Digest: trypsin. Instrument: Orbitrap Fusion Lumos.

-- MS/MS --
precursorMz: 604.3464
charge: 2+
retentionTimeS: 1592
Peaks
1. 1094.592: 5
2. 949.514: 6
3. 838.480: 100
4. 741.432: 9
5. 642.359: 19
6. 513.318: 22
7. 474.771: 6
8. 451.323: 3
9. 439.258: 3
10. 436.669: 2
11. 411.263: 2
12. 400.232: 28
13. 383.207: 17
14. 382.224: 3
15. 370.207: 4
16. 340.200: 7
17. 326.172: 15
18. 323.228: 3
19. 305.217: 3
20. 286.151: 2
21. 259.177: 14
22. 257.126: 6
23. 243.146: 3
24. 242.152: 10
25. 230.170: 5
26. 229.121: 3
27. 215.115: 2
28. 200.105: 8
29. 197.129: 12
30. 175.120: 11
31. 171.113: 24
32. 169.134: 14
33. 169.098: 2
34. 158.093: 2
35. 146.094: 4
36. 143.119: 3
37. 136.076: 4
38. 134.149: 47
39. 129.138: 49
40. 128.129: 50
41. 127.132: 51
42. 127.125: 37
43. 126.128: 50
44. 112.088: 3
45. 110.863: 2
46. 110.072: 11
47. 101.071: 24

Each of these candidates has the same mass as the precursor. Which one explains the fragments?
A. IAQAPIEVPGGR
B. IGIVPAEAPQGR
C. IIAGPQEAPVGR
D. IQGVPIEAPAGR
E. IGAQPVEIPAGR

IGAQPVEIPAGR (E). Matched b and y fragment ions: 2 for A, 3 for B, 2 for C, 4 for D and 10 for E.

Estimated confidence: almost certain, 99%
Peak assignments: imm. Q 101.071, imm. R-NH3 112.088, a2 143.119, y1-NH3 158.093, b2 171.113, y1 175.120, y2-NH3 215.115, b3 242.152, int(GAQ) 257.126, y3-NH3 286.151, int(PVE) 326.172, b4 370.207, y4-H2O 382.224, y4-NH3 383.207, y4 400.232, int(PVEI) 439.258, y9-H2O^2+ 474.771, y5 513.318, y6 642.359, y7 741.432, y8 838.480, y9-NH3 949.514, y11 1094.592